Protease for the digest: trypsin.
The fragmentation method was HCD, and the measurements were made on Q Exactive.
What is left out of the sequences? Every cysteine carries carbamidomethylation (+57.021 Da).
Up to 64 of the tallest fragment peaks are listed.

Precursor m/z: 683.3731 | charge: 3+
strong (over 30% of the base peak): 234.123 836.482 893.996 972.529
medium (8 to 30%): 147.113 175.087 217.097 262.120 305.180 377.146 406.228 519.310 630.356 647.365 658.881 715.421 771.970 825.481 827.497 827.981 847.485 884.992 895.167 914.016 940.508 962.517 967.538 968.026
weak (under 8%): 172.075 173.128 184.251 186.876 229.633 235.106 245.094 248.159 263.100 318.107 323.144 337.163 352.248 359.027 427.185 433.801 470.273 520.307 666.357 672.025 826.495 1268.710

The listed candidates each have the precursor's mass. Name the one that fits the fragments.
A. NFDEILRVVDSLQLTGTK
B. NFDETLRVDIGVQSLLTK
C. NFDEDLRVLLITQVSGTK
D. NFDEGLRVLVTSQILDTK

Candidate A.

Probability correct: 99%
Annotation:
| m/z | ion |
|---|---|
| 147.113 | y1 |
| 248.159 | y2 |
| 305.180 | y3 |
| 406.228 | y4 |
| 519.310 | y5 |
| 647.365 | y6 |
| 847.485 | y8 |
| 962.517 | y9 |
| 658.881 | y12++ |
| 715.421 | y13++ |
| 771.970 | y14++ |
| 836.482 | y15++ |
| 893.996 | y16++ |
| 967.538 | y17++ |
| 262.120 | b2 |
| 377.146 | b3 |
| 630.356 | y6-NH3 |
| 827.981 | y15-NH3++ |
| 884.992 | y16-H2O++ |
| 245.094 | b2-NH3 |
| 234.123 | a2 |
| 235.106 | internal FD-CO |
| 263.100 | internal FD |
| 470.273 | internal RVVD |